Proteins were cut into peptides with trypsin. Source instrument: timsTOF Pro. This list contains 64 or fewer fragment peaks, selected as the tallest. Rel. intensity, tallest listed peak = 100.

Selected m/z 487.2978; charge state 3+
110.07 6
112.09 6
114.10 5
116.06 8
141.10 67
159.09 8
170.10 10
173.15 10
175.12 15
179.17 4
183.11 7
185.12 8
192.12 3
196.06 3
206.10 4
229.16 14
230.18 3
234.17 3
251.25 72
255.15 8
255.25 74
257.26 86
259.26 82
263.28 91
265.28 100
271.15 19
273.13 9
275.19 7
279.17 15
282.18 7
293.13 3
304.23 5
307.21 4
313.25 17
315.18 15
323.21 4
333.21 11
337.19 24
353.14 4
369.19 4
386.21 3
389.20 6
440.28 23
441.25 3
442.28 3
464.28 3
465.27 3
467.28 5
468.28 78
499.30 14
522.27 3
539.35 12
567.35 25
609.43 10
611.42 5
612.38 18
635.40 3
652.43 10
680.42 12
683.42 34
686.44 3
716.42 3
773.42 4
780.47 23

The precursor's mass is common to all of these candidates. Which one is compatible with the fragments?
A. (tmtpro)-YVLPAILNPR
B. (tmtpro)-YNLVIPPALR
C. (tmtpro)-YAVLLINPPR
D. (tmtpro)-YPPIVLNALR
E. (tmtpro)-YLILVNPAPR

Choice A ((tmtpro)-YVLPAILNPR).

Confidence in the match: highly likely, 90%
Interpreted peaks: 175.12 y1, 386.21 y3, 499.30 y4, 612.38 y5, 683.42 y6, 780.47 y7, 468.28 b1, 567.35 b2, 680.42 b3, 255.15 y2-17, 369.19 y3-17, 440.28 a1, 539.35 a2, 652.43 a3, 282.18 internal LPA, 112.09 immonium R-17